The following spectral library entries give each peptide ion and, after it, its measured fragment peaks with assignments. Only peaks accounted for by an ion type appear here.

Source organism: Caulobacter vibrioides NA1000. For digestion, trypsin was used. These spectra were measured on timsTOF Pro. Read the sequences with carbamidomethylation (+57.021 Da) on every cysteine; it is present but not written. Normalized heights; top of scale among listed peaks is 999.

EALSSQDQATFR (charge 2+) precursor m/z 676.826
296.158 97 b3-H2O
314.172 116 b3
322.185 152 y2
383.192 139 b4-H2O
401.199 55 b4
423.236 206 y3
470.224 139 b5-H2O
488.238 37 b5
494.270 282 y4
511.733 24 y9-NH3²⁺
512.230 26 y9-NH3²⁺+i
567.780 37 y10-H2O²⁺
598.286 77 b6-H2O
616.291 24 b6
622.327 182 y5
667.821 66 parent-H2O²⁺
668.319 74 parent-NH3²⁺
713.304 37 b7-H2O
720.336 53 y6-NH3
731.320 64 b7
737.358 493 y6
865.416 354 y7
935.416 151 y8-NH3
952.448 713 y8
1021.462 110 y9-H2O
1039.481 999 y9
1134.542 27 y10-H2O
1152.565 92 y10
1223.611 40 y11
1352.647 439 parent
Conf.: confident